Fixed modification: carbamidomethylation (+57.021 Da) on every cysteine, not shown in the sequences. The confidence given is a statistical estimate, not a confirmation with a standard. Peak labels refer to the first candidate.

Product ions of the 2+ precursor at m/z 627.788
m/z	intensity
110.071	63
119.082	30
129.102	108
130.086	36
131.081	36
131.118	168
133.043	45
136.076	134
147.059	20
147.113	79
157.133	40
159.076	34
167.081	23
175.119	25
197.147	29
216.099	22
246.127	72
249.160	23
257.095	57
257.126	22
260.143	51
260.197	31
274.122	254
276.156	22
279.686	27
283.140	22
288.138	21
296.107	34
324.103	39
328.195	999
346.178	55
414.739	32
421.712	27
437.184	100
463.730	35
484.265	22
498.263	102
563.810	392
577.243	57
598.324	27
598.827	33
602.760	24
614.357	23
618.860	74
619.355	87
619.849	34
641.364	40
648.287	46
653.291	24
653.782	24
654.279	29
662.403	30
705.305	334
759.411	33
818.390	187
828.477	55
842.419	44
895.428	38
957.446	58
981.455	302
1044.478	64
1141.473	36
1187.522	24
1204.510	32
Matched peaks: y1 +K 147.113, y2 +E 276.156, y5 +GDE 577.243, y6 +A 648.287, y7 +G 705.305, y8 +I 818.390, y9 +Y 981.455, y10 +C 1141.473, b2 +LC 274.122, b3 +Y 437.184, y1-H2O 129.102, y1-NH3 130.086, a2 246.127, Imm-C(cam) 133.043, Imm-Y 136.076
Likeliest peptide: LCYIGAGDEEK (confidence 0.99)
Modifications: only the fixed ones; Formula: C53H83N13O20S; Monoisotopic mass: 1253.5598 Da; Matched intensity: 36%; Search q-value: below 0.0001; Organism: Homo sapiens; Precursor neutral mass: 1253.561 Da; Residues whose order the peaks leave open: G7-E9

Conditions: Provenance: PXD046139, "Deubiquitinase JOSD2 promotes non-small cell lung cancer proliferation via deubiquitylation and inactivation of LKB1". Sample source (organism): Homo sapiens. Sample details: material: cell lysate affinity pull-down. Proteins were subjected to digestion with trypsin. Instrument used: Q Exactive Plus. Fragmentation used: HCD.